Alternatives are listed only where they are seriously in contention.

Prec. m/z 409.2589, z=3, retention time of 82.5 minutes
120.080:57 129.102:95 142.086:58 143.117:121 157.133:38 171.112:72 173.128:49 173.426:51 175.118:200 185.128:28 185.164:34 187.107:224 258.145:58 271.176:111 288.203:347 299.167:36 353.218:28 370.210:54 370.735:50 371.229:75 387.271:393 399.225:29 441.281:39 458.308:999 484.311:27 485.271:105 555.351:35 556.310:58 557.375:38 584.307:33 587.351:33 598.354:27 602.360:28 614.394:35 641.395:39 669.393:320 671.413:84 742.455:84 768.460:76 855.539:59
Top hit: LAK[Carboxymethyl]LAGGVAVIR [likely, 75%]
Observed mass: 1224.755 Da
Fragment ions: 143.117 = internal VA-CO, 157.133 = a2, 171.112 = internal VA, 175.118 = y1, 185.128 = b2, 258.145 = internal AK[Carboxymethyl], 271.176 = y2-NH3, 288.203 = y2, 353.218 = b3-H2O, 371.229 = b3, 387.271 = y3, 441.281 = y4-NH3, 458.308 = y4, 484.311 = b4, 555.351 = b5, 557.375 = y5, 614.394 = y6, 641.395 = a7, 669.393 = b7, 671.413 = y7, 742.455 = y8, 768.460 = b8, 855.539 = y9

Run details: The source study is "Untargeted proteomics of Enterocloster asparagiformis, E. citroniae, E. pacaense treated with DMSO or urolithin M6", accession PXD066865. Study of urolithin metabolism by gut Enterocloster species. Cultures of E. asparagiformis, E. citroniae and E. pacaense were treated with urolithin M6 or DMSO vehicle, and untargeted proteomics was used to find proteins induced by the urolithin, leading to a 10-hydroxy urolithin dehydroxylase operon (uxd). Experimental condition: material: cell lysate; treatment: vehicle (DMSO); time: 4 h. Proteolysis was carried out with trypsin. What were the spectra measured on? Orbitrap Fusion.